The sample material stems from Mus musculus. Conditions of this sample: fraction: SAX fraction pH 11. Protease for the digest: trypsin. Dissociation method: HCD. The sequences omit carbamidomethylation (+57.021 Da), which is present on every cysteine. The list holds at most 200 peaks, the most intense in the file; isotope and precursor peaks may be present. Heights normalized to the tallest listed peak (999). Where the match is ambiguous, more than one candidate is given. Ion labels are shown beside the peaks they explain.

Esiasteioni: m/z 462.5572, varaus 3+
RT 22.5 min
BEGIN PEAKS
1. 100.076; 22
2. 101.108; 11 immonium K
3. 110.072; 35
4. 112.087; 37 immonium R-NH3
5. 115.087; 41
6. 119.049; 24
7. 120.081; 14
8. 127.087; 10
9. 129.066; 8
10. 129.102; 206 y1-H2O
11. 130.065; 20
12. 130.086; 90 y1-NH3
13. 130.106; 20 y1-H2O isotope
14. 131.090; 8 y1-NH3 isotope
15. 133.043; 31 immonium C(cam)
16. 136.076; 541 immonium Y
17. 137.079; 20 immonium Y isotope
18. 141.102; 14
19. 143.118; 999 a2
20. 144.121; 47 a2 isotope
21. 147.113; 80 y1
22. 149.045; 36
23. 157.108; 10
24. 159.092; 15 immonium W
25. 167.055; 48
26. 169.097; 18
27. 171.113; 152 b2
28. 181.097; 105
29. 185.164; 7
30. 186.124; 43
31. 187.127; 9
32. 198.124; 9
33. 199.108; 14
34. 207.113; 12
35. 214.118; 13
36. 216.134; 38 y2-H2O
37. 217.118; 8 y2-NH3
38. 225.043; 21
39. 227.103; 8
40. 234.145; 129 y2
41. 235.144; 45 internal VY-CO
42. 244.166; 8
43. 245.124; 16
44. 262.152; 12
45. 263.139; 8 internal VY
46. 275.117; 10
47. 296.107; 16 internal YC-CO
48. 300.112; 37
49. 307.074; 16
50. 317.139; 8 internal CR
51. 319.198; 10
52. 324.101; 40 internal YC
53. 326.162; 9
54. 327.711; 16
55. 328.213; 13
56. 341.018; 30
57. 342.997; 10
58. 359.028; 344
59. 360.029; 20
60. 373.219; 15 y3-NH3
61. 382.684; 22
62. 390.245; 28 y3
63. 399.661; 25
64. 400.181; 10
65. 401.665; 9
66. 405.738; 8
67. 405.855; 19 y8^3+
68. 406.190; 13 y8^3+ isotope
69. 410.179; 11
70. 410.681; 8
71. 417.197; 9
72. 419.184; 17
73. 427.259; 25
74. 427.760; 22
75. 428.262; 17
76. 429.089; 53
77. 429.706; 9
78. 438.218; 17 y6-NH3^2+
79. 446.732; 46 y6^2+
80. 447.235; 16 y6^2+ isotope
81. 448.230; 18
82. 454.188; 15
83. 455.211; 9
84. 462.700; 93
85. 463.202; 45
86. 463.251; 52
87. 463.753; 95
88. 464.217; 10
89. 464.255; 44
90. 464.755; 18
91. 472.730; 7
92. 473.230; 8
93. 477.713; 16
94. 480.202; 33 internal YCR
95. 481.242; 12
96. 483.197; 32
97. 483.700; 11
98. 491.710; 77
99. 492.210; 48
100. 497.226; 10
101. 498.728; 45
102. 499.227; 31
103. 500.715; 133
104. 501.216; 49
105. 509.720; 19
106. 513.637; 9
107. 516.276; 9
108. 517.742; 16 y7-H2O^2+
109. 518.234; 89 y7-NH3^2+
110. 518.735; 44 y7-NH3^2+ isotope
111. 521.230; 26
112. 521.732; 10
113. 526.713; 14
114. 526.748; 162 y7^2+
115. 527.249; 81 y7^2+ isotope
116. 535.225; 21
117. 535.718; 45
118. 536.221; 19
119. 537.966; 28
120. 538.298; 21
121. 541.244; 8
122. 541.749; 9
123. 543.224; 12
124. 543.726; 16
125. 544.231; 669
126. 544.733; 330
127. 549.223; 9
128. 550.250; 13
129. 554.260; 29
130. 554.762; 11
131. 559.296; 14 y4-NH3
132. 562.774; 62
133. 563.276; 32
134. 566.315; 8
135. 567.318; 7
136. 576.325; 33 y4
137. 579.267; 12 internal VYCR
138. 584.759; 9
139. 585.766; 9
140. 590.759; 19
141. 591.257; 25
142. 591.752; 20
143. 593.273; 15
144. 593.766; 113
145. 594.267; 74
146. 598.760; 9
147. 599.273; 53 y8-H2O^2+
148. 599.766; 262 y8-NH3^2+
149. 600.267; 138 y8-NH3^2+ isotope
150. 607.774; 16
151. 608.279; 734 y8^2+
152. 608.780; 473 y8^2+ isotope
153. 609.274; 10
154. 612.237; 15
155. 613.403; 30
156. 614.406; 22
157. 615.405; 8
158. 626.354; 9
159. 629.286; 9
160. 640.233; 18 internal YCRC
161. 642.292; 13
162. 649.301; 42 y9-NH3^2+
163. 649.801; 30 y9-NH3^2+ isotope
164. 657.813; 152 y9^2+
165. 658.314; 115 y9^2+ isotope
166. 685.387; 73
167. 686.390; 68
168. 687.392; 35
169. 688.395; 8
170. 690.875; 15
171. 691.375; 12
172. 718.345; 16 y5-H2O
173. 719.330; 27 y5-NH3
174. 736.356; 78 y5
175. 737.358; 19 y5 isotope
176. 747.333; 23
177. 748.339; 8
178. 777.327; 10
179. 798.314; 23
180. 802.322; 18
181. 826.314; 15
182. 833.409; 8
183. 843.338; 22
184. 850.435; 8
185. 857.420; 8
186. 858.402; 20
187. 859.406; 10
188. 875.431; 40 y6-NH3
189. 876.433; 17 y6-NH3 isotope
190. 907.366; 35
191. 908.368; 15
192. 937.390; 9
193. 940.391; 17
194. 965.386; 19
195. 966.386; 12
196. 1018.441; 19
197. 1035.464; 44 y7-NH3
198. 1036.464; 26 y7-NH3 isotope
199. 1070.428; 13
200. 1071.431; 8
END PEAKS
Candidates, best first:
* AVYCRCWRSK | 0.99
Elemental formula: C59H92N20O15S2
Error: +0.4 ppm
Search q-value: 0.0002
Organism: Mus musculus